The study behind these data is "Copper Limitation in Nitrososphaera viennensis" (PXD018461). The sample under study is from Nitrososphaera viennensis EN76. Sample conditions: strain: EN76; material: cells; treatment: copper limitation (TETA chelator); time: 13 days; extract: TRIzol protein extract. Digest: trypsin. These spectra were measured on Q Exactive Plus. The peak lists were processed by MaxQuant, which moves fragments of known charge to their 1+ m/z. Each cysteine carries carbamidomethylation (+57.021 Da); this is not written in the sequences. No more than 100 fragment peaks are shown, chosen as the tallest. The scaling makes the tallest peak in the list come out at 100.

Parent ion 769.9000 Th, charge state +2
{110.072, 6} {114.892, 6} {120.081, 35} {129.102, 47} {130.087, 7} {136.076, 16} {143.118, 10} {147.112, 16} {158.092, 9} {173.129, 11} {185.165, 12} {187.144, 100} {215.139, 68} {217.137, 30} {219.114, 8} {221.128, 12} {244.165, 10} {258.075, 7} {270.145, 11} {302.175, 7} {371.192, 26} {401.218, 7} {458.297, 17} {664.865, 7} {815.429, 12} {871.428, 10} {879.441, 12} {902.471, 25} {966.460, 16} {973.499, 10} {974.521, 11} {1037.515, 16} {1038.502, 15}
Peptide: TLSSIASAMNM[Oxidation]IGVK
P(correct): 50%
Not ruled out: TLSSIASAM[Oxidation]NMIGVK 40%
The peaks do not settle the modification site.
Precursor neutral mass: 1537.785 Da
Explained peaks for the leading candidate: 187.144 [a2] | 215.139 [b2] | 129.102 [y1-H2O] | 371.192 [b4-H2O] | 902.471 [y9-CH4SO] | 147.112 [y1] | 1037.515 [y10] | 966.460 [y9] | 879.441 [y8] | 130.087 [y1-NH3] | 302.175 [b3]